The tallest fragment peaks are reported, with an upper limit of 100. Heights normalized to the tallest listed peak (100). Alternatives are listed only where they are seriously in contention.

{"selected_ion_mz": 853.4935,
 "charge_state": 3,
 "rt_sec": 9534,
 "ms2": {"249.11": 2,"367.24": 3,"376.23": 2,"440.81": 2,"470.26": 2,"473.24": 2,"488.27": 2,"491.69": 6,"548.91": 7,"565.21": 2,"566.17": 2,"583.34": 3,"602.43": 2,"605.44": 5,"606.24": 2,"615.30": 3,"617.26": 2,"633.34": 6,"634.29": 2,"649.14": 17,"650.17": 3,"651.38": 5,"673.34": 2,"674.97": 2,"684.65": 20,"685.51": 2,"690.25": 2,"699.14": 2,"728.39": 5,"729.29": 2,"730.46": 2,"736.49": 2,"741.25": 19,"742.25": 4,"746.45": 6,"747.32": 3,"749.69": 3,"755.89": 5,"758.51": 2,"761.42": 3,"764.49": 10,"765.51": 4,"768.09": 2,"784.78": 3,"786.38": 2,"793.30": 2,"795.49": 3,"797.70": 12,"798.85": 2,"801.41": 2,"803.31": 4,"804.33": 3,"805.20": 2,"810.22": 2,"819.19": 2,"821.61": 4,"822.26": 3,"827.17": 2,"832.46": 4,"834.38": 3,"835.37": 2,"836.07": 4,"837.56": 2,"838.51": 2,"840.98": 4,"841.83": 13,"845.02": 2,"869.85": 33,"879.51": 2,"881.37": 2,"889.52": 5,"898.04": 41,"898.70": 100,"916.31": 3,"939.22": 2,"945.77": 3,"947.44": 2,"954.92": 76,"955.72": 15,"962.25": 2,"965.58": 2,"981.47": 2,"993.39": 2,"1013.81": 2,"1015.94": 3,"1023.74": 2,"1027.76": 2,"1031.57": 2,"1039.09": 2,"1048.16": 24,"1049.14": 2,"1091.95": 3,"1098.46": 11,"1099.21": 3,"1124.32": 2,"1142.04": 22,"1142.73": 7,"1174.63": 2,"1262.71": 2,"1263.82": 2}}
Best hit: LYSTWIGGSILASLDTFK[TMT6plex]K[TMT6plex] (confidence 99%)
Theoretical neutral mass: 2557.4562 Da
Precursor error: +1.0 ppm
Explained intensity: 47%
Bonds covered: 10 of 18
Neutral mass: 2557.459 Da
Peaks accounted for: 954.92 -> y14++, 898.04 -> y13++, 869.85 -> y12++, 1142.04 -> y17++, 684.65 -> y8++, 741.25 -> y9++, 649.14 -> y7++, 797.70 -> y10++, 1098.46 -> y16++, 764.49 -> b6, 548.91 -> y5++, 633.34 -> b5-H2O, 746.45 -> b6-H2O, 651.38 -> b5, 821.61 -> b7, 765.51 -> b6 M+1, 747.32 -> b6-H2O M+1, 634.29 -> b5-H2O M+1

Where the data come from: The origin of the sample is Homo sapiens. Conditions of this sample: strain: SH-SY5Y; material: cell lysate; extract: streptavidin enrichment of probe-labelled proteins. Proteins were proteolysed with trypsin. The mass spectrometer used was Orbitrap Fusion Lumos, with CID as the fragmentation method. Expect fragment mass errors of up to 0.5 m/z.